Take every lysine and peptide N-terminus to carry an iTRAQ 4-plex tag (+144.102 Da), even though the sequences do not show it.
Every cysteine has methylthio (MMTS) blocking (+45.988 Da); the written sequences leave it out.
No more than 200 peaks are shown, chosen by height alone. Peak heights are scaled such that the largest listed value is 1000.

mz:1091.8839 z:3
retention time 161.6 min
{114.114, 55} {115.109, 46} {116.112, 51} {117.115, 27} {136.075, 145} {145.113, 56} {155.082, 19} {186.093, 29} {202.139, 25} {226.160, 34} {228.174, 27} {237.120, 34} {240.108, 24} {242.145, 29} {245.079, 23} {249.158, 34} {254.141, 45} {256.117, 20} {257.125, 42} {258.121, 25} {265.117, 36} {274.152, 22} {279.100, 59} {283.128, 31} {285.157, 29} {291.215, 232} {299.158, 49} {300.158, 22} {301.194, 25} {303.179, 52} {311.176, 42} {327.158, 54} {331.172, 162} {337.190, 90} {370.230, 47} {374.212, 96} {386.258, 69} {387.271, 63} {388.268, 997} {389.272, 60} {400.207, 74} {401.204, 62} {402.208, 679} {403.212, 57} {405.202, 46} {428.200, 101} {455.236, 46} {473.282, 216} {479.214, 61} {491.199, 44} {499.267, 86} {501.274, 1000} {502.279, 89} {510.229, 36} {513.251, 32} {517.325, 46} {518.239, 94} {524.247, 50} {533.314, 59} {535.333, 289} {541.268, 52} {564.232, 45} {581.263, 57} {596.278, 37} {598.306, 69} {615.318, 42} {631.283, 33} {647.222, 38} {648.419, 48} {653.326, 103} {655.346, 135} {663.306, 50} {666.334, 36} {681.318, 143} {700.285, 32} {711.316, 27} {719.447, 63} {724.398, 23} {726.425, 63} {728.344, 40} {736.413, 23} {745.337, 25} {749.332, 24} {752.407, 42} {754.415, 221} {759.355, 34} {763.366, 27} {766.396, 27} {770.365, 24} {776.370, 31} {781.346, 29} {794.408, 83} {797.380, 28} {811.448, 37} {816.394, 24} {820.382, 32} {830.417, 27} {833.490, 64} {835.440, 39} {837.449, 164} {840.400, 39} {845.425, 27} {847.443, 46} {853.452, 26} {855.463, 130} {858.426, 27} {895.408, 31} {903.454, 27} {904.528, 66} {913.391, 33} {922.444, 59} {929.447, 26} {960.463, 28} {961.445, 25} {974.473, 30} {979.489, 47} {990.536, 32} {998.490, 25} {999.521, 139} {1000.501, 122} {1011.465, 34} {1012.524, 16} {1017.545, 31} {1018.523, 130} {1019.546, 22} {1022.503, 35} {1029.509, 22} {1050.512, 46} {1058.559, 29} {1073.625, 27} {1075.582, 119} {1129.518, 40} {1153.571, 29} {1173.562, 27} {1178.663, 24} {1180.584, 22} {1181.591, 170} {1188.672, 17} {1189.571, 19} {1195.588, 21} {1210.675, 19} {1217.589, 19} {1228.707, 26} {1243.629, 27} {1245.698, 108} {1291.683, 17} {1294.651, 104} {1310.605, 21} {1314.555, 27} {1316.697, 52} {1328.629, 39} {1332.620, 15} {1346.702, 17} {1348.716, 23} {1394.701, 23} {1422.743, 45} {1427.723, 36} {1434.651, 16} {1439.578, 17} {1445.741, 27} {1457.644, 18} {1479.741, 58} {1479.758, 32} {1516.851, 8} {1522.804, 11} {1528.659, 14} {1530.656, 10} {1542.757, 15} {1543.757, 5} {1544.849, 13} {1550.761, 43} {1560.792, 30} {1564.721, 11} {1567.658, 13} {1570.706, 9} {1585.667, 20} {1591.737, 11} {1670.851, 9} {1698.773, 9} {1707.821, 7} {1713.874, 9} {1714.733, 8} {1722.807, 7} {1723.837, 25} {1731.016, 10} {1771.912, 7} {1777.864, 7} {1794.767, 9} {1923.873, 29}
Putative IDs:
1. GEAVPGVTYYIQGAYDEAGLGNANALFPK (confidence 0.99)
Calculated monoisotopic mass: 3272.6597 Da; Error: -9.1 ppm; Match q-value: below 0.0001; Protein's organism: Acidithiobacillus ferrooxidans
Interpreted peaks:
ion	m/z
b4	501.27
y2	388.27
b3	402.21
y3	535.33
y1	291.22
b7	754.42
a4	473.28
b10	1181.59
b8-H2O	837.45
b2	331.17
imm. Y	136.08
int PGVTYY	681.32
b6	655.35
b8	855.46
b9	1018.52
b9-H2O	1000.50
y9	1075.58
y11	1245.70
b11	1294.65
a3	374.21
b4 iso1	502.28
y7	904.53
y6	833.49
y5	719.45
a7	726.43
y2 iso1	389.27
b3 iso1	403.21
tag reporter	114.11
a2	303.18
tag reporter	116.11
y4	648.42
tag reporter	115.11
y3-H2O	517.33
b12	1422.74
b14	1550.76
y26-H2O++	1427.72
int TY	265.12
int TY-CO	237.12
b13	1479.76
a9	990.54
y14	1560.79
y9-NH3	1058.56
tag reporter	117.12
y15	1723.84
b7-H2O	736.41
int PG	155.08
y10	1188.67
b15	1713.87
y16-NH3	1777.86

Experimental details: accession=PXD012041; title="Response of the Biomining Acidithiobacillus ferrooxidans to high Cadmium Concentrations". Derived from Acidithiobacillus ferrooxidans ATCC 53993. Sample details: strain: ATCC 53993; material: cells; itraq mix: control (114), adapted to 100 mM CdSO4 (115), 60 min shock in 75 mM CdSO4 (116). Cleavage enzyme: trypsin. Analysis was carried out on TripleTOF 5600.